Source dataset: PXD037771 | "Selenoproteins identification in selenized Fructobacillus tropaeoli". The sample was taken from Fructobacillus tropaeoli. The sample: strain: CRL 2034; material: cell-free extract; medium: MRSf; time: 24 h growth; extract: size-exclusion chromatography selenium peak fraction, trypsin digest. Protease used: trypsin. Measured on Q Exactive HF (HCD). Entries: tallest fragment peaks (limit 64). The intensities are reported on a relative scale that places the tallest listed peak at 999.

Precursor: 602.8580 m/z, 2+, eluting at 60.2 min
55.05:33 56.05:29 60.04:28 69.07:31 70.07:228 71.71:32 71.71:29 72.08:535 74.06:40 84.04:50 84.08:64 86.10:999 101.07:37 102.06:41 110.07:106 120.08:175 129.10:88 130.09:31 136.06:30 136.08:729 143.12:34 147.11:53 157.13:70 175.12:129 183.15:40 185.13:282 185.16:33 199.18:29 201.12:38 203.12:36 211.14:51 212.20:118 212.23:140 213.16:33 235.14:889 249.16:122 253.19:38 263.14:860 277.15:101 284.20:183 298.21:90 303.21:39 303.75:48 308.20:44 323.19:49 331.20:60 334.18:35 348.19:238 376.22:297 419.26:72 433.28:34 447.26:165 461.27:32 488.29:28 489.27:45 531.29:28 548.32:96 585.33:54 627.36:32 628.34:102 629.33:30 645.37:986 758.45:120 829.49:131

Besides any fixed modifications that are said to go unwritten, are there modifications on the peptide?
No, none.

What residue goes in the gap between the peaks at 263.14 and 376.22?
Gap 113.08: leucine or isoleucine (L/I), residue mass 113.08.

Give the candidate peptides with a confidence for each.
VYIALPPLYR
Conf.: firm

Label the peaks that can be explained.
{"70.07": "imm. P", "72.08": "imm. V", "86.10": "imm. L/I", "136.08": "imm. Y", "157.13": "int IA-CO", "175.12": "y1", "183.15": "int LP-CO", "185.13": "int IA", "211.14": "int LP", "235.14": "a2", "249.16": "int YI-CO", "263.14": "b2", "277.15": "int YI", "298.21": "int IAL", "308.20": "int LPP", "323.19": "y5++", "348.19": "int YIA", "376.22": "b3", "419.26": "a4", "447.26": "b4", "461.27": "int YIAL", "531.29": "y4-NH3", "548.32": "y4", "628.34": "y5-NH3", "645.37": "y5", "758.45": "y6", "829.49": "y7"}

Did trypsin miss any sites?
None present.

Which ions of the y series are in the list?
y1, y4, y5, y6 and y7.

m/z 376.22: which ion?
The ion b3 gives the peak at m/z 376.22; it corresponds to the first 3 residues (VYI), charge 1+.

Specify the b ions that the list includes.
b2, b3 and b4.